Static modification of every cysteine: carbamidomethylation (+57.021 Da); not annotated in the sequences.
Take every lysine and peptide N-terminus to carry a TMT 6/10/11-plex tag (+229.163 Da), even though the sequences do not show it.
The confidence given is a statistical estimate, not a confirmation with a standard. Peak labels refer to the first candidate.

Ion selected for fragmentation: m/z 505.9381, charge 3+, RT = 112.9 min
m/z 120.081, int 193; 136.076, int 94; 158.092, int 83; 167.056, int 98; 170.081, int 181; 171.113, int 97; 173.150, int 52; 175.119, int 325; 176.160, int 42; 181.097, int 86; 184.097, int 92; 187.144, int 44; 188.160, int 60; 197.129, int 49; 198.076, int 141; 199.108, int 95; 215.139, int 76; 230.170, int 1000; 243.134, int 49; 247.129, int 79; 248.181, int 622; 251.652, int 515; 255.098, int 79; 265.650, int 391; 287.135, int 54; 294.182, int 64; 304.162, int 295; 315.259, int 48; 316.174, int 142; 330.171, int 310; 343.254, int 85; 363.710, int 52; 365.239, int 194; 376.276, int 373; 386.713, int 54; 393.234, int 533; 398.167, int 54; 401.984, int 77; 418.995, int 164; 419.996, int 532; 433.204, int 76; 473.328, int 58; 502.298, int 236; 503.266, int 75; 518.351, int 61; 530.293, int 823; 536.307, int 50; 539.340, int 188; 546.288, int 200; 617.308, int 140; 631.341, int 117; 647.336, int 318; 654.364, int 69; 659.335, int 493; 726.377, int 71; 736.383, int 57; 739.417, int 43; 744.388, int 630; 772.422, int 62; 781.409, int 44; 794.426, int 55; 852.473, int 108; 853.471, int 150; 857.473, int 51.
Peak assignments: 136.076 [Imm-Y]; 158.092 [y1-NH3]; 171.113 [int PT-CO]; 175.119 [y1]; 181.097 [int PT-H2O]; 187.144 [int TL-CO]; 197.129 [int TL-H2O]; 199.108 [int PT]; 215.139 [int TL]; 230.170 [tag ion]; 243.134 [int EL]; 265.650 [b2++]; 287.135 [y2-NH3]; 304.162 [y2]; 330.171 [b3++]; 365.239 [a1]; 386.713 [b4++]; 393.234 [b1]; 433.204 [y3]; 502.298 [a2]; 530.293 [b2]; 546.288 [y4]; 631.341 [a3]; 647.336 [y5]; 659.335 [b3]; 726.377 [y6-H2O]; 744.388 [y6]; 772.422 [b4]; 857.473 [y7]
Proposed peptide: YHELPTLEER
Reliability: 99%
Lower-ranked matches: none found
Chemical formula: C65[13C]4H107N16[15N]O21 | Theoretical neutral mass: 1514.7932 Da | Precursor error: -0.5 ppm | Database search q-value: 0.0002 | Protein: Nectin-2 (NECTIN2, Q92692) | Residues: 454-463 | Protein's organism: Homo sapiens | Order not shown by the fragments: none

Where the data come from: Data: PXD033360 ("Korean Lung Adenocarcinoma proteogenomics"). Sample: Homo sapiens. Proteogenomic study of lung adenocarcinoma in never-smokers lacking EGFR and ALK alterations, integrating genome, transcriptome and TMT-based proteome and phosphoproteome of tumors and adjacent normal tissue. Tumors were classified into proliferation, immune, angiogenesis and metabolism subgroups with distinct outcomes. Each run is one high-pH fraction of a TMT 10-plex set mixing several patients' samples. Sample details: material: lung tissue; clinical group: never-smoker lung adenocarcinoma without EGFR or ALK alteration; extract: tryptic peptides, high-pH reversed-phase fraction, global proteome; fraction: 1. Peptides were produced with trypsin as the protease. How were the spectra acquired? On Q Exactive, using HCD.